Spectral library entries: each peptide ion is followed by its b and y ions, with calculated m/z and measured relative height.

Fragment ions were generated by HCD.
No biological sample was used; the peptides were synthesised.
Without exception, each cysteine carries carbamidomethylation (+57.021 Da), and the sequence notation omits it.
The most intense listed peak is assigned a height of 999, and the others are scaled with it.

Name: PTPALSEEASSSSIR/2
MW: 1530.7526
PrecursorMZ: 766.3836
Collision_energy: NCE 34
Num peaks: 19
175.119 272 y1
199.108 203 b2
288.203 75 y2
367.198 129 b4
462.267 50 y4
480.282 27 b5
549.299 89 y5
636.331 168 y6
667.333 364 y13(2+)
707.368 286 y7
717.857 36 y14(2+)
836.411 336 y8
965.453 281 y9
1052.485 999 y10
1157.532 38 b12
1165.570 541 y11
1236.607 253 y12
1333.659 533 y13
1434.707 45 y14

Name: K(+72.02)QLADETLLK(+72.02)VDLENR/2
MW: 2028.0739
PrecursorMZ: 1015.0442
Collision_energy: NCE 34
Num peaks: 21
175.119 202 y1
289.162 273 y2
329.182 999 b2
418.204 93 y3
442.266 509 b3
513.303 57 b4
531.289 523 y4
628.330 33 b5
646.315 439 y5
745.384 433 y6
757.373 21 b6
858.420 37 b7
945.500 637 y7
971.504 72 b8
1058.584 496 y8
1171.668 318 y9
1272.716 414 y10
1401.758 317 y11
1516.785 563 y12
1587.822 642 y13
1700.906 607 y14

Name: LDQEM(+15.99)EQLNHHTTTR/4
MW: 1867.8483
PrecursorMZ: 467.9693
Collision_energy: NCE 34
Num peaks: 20
175.119 362 y1
229.118 224 b2
276.167 97 y2
308.164 292 y5(2+)
357.177 129 b3
376.694 429 y6(2+)
377.214 215 y3
433.715 231 y7(2+)
478.262 754 y4
486.219 127 b4
490.257 368 y8(2+)
554.286 73 y9(2+)
615.321 999 y5
618.808 248 y10(2+)
633.255 66 b5
692.325 220 y11(2+)
752.380 270 y6
756.847 131 y12(2+)
866.423 257 y7
979.507 128 y8

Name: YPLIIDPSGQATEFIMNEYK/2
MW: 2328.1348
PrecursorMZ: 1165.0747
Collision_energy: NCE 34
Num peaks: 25
147.113 106 y1
261.123 702 b2
310.176 204 y2
374.207 999 b3
439.219 49 y3
487.292 412 b4
553.262 197 y4
600.376 87 b5
684.302 287 y5
715.403 240 b6
797.386 176 y6
807.877 28 y14(2+)
944.455 201 y7
1073.497 72 y8
1084.567 37 b10
1155.604 22 b11
1174.545 124 y9
1245.582 100 y10
1385.695 38 b13
1430.662 84 y12
1517.694 69 y13
1532.763 24 b14
1614.747 517 y14
1729.774 107 y15
1842.858 74 y16

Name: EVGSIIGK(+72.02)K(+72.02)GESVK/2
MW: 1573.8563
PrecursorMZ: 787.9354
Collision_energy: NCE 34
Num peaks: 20
147.113 83 y1
229.118 109 b2
246.181 38 y2
286.140 48 b3
333.213 134 y3
373.172 96 b4
460.258 16 y7(2+)
462.256 51 y4
486.256 62 b5
488.769 13 y8(2+)
519.277 300 y5
545.311 40 y9(2+)
599.340 11 b6
719.393 295 y6
919.509 123 y7
976.531 999 y8
1089.615 561 y9
1202.699 119 y10
1289.731 32 y11
1346.753 157 y12

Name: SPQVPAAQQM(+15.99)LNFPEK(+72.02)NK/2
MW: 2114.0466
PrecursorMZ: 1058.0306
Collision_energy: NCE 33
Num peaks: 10
147.113 118 y1
261.156 180 y2
313.151 999 b3
412.219 439 b4
461.272 120 y3
687.367 683 y5
834.436 218 y6
852.425 283 y14(2+)
1208.598 182 y9
1703.842 196 y14

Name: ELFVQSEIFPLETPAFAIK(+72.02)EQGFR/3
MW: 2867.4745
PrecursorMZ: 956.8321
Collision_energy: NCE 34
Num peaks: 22
175.119 324 y1
243.134 437 b2
322.187 55 y2
379.209 197 y3
390.202 260 b3
489.271 100 b4
507.267 269 y4
617.329 59 b5
636.310 311 y5
704.361 39 b6
833.404 126 b7
836.426 660 y6
946.488 170 b8
949.510 464 y7
1020.547 562 y8
1093.556 107 b9
1167.616 527 y9
1238.653 210 y10
1335.706 999 y11
1436.753 177 y12
1565.796 128 y13
1775.933 81 y15

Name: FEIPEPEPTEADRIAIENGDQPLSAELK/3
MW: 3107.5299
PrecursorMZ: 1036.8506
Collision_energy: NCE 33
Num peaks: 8
147.113 115 y1
260.197 174 y2
277.118 999 b2
547.309 156 y5
757.445 325 y7
885.504 128 y8
1057.552 257 y10
1360.656 477 b25(2+)

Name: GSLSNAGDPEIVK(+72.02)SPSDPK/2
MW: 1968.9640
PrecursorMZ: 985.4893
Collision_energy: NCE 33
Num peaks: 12
147.113 234 y1
244.166 999 y2
258.145 167 b3
543.277 779 y5
587.278 202 b7
630.309 633 y6
702.305 116 b8
830.425 468 y7
929.494 240 y8
1042.578 187 y9
1268.673 802 y11
1440.722 310 y13